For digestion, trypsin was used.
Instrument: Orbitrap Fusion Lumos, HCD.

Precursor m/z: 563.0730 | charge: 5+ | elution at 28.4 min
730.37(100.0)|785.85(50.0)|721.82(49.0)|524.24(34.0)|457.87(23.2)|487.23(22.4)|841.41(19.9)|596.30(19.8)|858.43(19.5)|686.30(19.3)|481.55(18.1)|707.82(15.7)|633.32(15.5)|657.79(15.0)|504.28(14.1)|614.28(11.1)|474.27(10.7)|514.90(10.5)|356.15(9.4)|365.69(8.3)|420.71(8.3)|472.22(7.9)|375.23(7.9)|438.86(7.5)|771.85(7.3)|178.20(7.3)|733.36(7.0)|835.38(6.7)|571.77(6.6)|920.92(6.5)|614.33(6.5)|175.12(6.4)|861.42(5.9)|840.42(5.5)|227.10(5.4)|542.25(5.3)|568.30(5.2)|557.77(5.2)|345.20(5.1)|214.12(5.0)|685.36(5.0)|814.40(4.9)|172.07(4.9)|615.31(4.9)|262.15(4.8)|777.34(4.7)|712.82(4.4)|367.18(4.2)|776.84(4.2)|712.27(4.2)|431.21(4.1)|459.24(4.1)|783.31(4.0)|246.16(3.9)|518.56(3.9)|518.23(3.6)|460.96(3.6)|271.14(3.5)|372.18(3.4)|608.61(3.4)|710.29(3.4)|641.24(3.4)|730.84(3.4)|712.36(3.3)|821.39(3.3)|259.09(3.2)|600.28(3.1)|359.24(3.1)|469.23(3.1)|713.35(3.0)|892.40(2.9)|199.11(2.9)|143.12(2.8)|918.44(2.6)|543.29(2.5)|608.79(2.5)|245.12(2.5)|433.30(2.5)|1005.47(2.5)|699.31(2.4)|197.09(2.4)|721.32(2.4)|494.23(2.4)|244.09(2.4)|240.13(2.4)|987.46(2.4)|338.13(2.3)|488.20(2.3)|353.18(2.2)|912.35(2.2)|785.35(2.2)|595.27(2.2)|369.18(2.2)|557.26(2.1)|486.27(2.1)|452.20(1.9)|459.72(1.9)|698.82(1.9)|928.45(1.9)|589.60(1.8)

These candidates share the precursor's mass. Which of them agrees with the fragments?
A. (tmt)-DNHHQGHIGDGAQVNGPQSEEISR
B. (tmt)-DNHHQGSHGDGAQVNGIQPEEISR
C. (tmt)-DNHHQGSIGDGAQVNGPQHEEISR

Which one? B, (tmt)-DNHHQGSHGDGAQVNGIQPEEISR.

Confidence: confident, 99%
Interpreted peaks:
730.37 → y6
785.85 → b13^2
721.82 → b12^2
524.24 → b13^3
457.87 → b11^3
841.41 → y7-17
596.30 → b3
858.43 → y7
686.30 → b11^2
481.55 → b12^3
633.32 → y5
657.79 → b10^2
504.28 → y4
614.28 → b16^3
356.15 → int. PEE
365.69 → y6^2
420.71 → y7-18^2
375.23 → y3
438.86 → b10^3
733.36 → b4
835.38 → b14^2
571.77 → b8^2
920.92 → b16^2
175.12 → y1
861.42 → b5
840.42 → y7-18
227.10 → int. PE
568.30 → a3
345.20 → b1
214.12 → int. VN
685.36 → y12^2
172.07 → int. NG
615.31 → y5-18
262.15 → y2
777.34 → b13-17^2
712.82 → b12-18^2
367.18 → b4^2
776.84 → b13-18^2
431.21 → b5^2
459.24 → b2
271.14 → int. VNG
712.36 → y6-18
259.09 → int. EE
600.28 → b9^2
469.23 → int. PEEI
713.35 → y6-17
892.40 → b15^2
199.11 → int. PE-28
918.44 → b6
245.12 → b4^3
1005.47 → b7
494.23 → b7-18^2
244.09 → int. DGA
987.46 → b7-18
338.13 → int. PEE-18
595.27 → b15^3
557.26 → b14^3
486.27 → y8^2
459.72 → b6^2